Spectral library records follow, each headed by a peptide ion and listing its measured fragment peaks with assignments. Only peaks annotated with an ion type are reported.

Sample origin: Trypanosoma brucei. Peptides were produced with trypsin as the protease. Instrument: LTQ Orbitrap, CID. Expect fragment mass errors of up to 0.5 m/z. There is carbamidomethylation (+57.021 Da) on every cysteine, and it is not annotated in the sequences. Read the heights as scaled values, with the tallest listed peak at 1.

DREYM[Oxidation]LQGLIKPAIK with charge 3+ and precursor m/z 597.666
{559.60, 1.000}[y14+++] {839.58, 0.604}[y8+] {711.30, 0.543}[b5+] {669.59, 0.435}[y6+] {1235.81, 0.393}[b10+] {410.39, 0.334}[y4-H2O+ or y11+++] {824.48, 0.304}[b6+] {556.63, 0.290}[y5+] {1122.58, 0.275}[b9+] {505.55, 0.274}[b8++]
{952.47, 0.267}[b7+] {1009.54, 0.262}[b8+] {823.35, 0.235}[b14++] {766.39, 0.177}[b13++] {825.63, 0.166}[b6+ iso1] {670.62, 0.156}[y6+ iso1] {1236.75, 0.147}[b10+ iso1] {412.76, 0.132}[b6++] {712.44, 0.128}[b5+ iso1] {1010.51, 0.113}[b8+ iso1]
{541.07, 0.106}[y10++] {760.73, 0.099}[y13++] {782.56, 0.096}[y7+]
Assignment confidence: very strong

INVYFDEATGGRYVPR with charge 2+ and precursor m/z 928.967
{553.58, 1.000}[y10++] {1585.83, 0.270}[b14+] {489.05, 0.169}[y9++] {1105.75, 0.141}[y10+] {544.49, 0.121}[y10-H2O++] {815.71, 0.100}[y14++] {1087.63, 0.072}[y10-H2O+] {1586.94, 0.066}[b14+ iso1] {787.48, 0.062}[y7-NH3+] {1682.74, 0.060}[b15+]
{804.63, 0.052}[y7+] {534.52, 0.052}[y4+] {976.72, 0.051}[y9+] {272.22, 0.051}[y2+] {1486.58, 0.045}[b13+] {1513.66, 0.043}[y13-NH3+] {1350.76, 0.042}[y12-NH3+] {1106.73, 0.040}[y10+ iso1] {1351.67, 0.040}[y12-NH3+ iso1] {1514.60, 0.038}[y13-NH3+ iso1]
{872.68, 0.036}[y15++] {788.36, 0.036}[y7-NH3+ iso1] {765.91, 0.036}[y13++] {1203.73, 0.035}[y11-NH3+] {371.31, 0.034}[y3+]
Assignment confidence: very strong

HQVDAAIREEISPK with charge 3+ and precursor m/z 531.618
{728.75, 1.000}[y13++] {557.44, 0.557}[y10++] {664.42, 0.464}[y12++] {575.65, 0.415}[b10++] {675.43, 0.354}[b12++] {480.23, 0.311}[b4+] {521.83, 0.296}[y9++] {632.22, 0.156}[b11++] {444.40, 0.150}[y4+] {666.47, 0.126}[b12-H2O++]
{266.08, 0.120}[b2+] {525.79, 0.084}[prec-H2O+++] {244.14, 0.069}[y2+] {331.31, 0.059}[y3+] {573.29, 0.044}[y5+] {481.22, 0.043}[b4+ iso1] {445.40, 0.041}[y4+ iso1]
Assignment confidence: very strong

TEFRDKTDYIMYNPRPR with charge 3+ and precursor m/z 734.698
{658.36, 1.000}[y15+++] {605.63, 0.567}[y9++] {993.50, 0.178}[b8+] {777.49, 0.090}[b6+ or y12++] {649.43, 0.058}[b5+] {994.42, 0.048}[b8+ iso1] {635.57, 0.042}[b10++] {802.57, 0.030}[y6+]
Assignment confidence: very strong

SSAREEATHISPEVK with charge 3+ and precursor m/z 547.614
{698.61, 1.000}[y12++ or b13++] {485.23, 0.174}[b9++] {747.97, 0.166}[b14++] {246.21, 0.109}[y2+ or b3+] {672.52, 0.091}[y6+] {660.49, 0.085}[b6+] {585.44, 0.075}[b11++] {832.42, 0.061}[b8+] {734.18, 0.058}[y13++] {405.36, 0.058}[y7++]
{472.29, 0.054}[y4+] {1082.54, 0.037}[b10+] {731.42, 0.032}[b7+] {1169.70, 0.032}[b11+]
Assignment confidence: very strong